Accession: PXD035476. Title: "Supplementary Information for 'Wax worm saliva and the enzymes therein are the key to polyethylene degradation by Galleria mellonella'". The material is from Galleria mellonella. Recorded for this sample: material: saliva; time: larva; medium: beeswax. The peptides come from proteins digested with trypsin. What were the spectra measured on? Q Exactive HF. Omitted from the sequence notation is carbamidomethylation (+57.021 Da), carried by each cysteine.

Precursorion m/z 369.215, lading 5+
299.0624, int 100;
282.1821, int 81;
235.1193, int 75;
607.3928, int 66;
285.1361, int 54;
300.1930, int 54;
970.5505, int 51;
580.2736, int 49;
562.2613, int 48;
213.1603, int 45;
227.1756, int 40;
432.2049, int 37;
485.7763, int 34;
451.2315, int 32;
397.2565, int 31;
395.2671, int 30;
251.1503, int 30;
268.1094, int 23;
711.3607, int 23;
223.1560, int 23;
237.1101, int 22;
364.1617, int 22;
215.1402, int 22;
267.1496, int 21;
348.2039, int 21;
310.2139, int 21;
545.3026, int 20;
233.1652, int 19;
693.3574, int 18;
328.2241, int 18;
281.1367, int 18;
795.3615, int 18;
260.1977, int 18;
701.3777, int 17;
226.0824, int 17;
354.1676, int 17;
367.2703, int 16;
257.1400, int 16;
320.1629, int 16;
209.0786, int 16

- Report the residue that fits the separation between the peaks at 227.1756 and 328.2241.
  The separation is 101.0485, consistent with threonine (T) at residue mass 101.0477.

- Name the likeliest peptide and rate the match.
  LLTLFFHPHEPIHIK - high

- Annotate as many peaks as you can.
  227.1756 [b2]; 260.1977 [y2]; 310.2139 [b3-H2O]; 328.2241 [b3]; 348.2039 [internal PIH]; 364.1617 [internal PHE]; 397.2565 [y3]; 432.2049 [internal FFH]; 485.7763 [y8^2+]; 545.3026 [y9-H2O^2+]; 607.3928 [y5]; 701.3777 [y11^2+]; 711.3607 [internal PHEPIH]; 970.5505 [y8]

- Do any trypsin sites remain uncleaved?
  Zero missed sites.

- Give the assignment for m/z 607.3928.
  It is y5 at m/z 607.3928: the last 5 residues (PIHIK), charge 1+.

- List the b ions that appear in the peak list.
  b2 and b3.